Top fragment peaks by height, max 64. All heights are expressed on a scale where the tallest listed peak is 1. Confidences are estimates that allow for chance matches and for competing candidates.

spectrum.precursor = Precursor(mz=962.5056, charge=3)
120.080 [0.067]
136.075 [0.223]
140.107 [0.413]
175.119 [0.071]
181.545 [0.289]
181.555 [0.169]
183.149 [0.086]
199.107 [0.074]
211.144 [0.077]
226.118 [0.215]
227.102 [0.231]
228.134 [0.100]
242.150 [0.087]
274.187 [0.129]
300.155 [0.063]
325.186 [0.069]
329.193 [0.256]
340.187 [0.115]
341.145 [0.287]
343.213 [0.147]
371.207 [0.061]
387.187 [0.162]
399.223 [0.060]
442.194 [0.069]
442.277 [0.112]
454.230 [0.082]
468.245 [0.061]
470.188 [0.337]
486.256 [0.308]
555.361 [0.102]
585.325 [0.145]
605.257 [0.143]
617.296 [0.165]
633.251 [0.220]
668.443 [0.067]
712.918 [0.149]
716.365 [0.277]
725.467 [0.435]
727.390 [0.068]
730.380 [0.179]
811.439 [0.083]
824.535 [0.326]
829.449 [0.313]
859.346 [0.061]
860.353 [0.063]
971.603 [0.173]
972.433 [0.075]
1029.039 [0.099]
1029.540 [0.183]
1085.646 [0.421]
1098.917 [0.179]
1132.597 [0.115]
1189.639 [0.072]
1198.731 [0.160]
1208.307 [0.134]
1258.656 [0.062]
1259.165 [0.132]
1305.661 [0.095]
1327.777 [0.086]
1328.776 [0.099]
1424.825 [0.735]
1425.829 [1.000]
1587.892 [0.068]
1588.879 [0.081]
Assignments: 175.119 [y1]; 329.193 [y3]; 442.277 [y4]; 555.361 [y5]; 668.443 [y6]; 725.467 [y7]; 824.535 [y8]; 971.603 [y9]; 1085.646 [y10]; 1198.731 [y11]; 1327.777 [y12]; 1424.825 [y13]; 712.918 [y13^2]; 1587.892 [y14]; 1029.039 [y18^2]; 486.256 [b4]; 585.325 [b5]; 716.365 [b6]; 829.449 [b7]; 468.245 [b4-H2O]; 811.439 [b7-H2O]; 183.149 [internal-IP-CO]; 199.107 [internal-PE-CO]; 211.144 [internal-IP]; 226.118 [internal-PQ]; 227.102 [internal-PE]; 228.134 [internal-IN]; 300.155 [internal-DK[Propionyl]]; 340.187 [internal-PEI]; 341.145 [internal-PQD]; 387.187 [internal-SDK[Propionyl]]; 399.223 [internal-DK[Propionyl]V]; 454.230 [internal-IPQD]; 470.188 [internal-PQDE]; 633.251 [internal-PQDEY]; 120.080 [immonium F]; 136.075 [immonium Y]; 1029.540 [y18^2+i]; 1328.776 [y12+i]; 1425.829 [y13+i]
ID: VSDK[Propionyl]VMIPQDEYPEINFVGLLIGPR (90%)
Modified residues: propionylation on K4
Theoretical neutral mass: 2884.5045 Da
Intensity explained: 73%
Bonds covered: 17 of 24
Protein: Splicing factor 1 (SF1, Q15637)
Location: 136-160
Species: Homo sapiens
Order taken from the database: V1-K4, P8-E11, G23-P24

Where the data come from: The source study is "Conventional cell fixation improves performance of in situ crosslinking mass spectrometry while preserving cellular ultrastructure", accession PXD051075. Species listed for the study: Escherichia coli and Homo sapiens. Conditions of this sample: strain: A549; material: cells; treatment: 4% formaldehyde fixation; dose: 1 mM labeling reagent; time: 30 min labeling; medium: Ham's F-12K with 10% FBS. The peptides result from digestion with trypsin. The mass spectrometer used was Orbitrap Eclipse, with HCD as the fragmentation method.